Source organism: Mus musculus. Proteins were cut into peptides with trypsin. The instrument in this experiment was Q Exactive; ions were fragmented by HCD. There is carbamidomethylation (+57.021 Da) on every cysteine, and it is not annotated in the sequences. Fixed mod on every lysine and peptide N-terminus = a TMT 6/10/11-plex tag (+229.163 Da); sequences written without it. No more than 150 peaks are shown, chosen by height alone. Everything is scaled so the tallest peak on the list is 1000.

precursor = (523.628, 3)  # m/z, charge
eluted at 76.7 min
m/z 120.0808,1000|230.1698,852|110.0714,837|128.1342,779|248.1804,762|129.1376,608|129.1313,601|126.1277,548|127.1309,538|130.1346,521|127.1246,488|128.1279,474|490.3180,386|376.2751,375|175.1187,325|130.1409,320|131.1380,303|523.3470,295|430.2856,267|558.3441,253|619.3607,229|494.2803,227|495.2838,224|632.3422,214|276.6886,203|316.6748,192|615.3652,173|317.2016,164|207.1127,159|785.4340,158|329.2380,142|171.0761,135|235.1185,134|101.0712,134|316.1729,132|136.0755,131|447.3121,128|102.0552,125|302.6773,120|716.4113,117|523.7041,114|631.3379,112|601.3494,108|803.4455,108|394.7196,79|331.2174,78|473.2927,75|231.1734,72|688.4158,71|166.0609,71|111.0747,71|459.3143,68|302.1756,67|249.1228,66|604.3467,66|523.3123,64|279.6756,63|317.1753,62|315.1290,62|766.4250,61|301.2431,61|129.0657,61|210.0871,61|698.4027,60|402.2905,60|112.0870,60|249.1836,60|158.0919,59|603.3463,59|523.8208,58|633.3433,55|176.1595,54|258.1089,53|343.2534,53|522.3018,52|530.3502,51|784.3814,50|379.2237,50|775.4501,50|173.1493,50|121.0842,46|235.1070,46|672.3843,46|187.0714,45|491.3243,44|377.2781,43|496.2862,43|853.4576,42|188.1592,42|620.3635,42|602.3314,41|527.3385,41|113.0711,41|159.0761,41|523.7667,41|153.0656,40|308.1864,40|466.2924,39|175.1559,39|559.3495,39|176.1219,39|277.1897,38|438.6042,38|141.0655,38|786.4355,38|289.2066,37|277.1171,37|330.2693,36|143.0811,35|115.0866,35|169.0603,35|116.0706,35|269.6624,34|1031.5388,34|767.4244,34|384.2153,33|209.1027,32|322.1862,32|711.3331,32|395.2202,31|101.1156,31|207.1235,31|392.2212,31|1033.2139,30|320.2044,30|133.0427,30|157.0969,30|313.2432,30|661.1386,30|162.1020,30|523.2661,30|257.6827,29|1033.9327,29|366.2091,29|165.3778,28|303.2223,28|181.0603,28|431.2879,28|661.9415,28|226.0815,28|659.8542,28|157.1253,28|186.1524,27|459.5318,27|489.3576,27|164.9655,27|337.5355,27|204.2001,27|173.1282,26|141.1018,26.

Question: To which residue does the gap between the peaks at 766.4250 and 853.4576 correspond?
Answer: Delta = 87.0326; match: serine (S) (residue mass 87.0320).

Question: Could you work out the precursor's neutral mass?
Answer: 1567.862 Da; that is (m/z − 1.00728) times 3.

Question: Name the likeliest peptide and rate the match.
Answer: SLQGTSFENK (prob. 99%)

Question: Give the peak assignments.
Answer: 376.2751 (y1) | 490.3180 (y2) | 619.3607 (y3) | 766.4250 (y4) | 853.4576 (y5) | 317.2016 (b1) | 430.2856 (b2) | 558.3441 (b3) | 615.3652 (b4) | 716.4113 (b5) | 803.4455 (b6) | 473.2927 (y2-NH3) | 601.3494 (y3-H2O) | 602.3314 (y3-NH3) | 698.4027 (b5-H2O) | 785.4340 (b6-H2O) | 289.2066 (a1) | 402.2905 (a2) | 530.3502 (a3) | 688.4158 (a5) | 775.4501 (a6) | 101.0712 (imm(Q)) | 102.0552 (imm(E)) | 120.0808 (imm(F)) | 230.1698 (tag ion) | 126.1277 (reporter ion) | 127.1246 (reporter ion) | 127.1309 (reporter ion) | 128.1279 (reporter ion) | 128.1342 (reporter ion) | 129.1313 (reporter ion) | 129.1376 (reporter ion) | 130.1346 (reporter ion) | 130.1409 (reporter ion) | 131.1380 (reporter ion) | 121.0842 (imm(F) M+1) | 231.1734 (tag ion M+1) | 377.2781 (y1 M+1) | 431.2879 (b2 M+1) | 491.3243 (y2 M+1) | 559.3495 (b3 M+1) | 620.3635 (y3 M+1) | 767.4244 (y4 M+1) | 786.4355 (b6-H2O M+1)